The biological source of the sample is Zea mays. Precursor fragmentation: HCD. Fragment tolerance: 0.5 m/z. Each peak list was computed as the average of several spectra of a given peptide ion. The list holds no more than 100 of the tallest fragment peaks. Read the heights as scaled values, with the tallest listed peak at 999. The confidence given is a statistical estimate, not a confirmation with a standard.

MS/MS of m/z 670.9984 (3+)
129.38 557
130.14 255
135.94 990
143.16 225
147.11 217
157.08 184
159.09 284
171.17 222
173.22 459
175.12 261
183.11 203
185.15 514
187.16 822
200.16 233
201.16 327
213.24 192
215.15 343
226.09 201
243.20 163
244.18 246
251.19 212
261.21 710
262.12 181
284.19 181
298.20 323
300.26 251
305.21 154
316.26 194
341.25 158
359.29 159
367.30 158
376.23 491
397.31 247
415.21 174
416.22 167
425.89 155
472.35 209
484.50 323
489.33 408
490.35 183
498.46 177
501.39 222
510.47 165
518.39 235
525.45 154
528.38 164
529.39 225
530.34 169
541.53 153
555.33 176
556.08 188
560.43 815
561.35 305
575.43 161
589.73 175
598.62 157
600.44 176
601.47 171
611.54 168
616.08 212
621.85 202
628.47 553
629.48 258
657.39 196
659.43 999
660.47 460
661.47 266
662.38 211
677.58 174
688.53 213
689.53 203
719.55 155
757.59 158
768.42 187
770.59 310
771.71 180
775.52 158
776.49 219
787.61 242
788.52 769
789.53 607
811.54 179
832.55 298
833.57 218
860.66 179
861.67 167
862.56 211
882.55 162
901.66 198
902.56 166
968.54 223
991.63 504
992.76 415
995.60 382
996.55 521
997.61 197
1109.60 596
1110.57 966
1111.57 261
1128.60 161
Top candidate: IYDHVFGYN(+0.98)IEVALDNK
Confidence in the match: 99%
Explained intensity: 33%
Backbone bonds with an ion: 13 of 16
Order not fixed by the main ion series: I1-H4
What each peak is: y1 = 147.11; y2-H2O = 243.20; y2-NH3 = 244.18; y2 = 261.21; y3 = 376.23; y4-NH3 = 472.35; y4 = 489.33; y4 iso1 = 490.35; b8 2+ = 498.46; b4 = 529.39; b9 2+ = 556.08; y5 = 560.43; y5 iso1 = 561.35; b5 = 628.47; b5 iso1 = 629.48; y6 = 659.43; y6 iso1 = 660.47; b6 = 775.52; y7 = 788.52; b7 = 832.55; y8 = 901.66; b8 = 995.60; b9 = 1110.57; b9 iso1 = 1111.57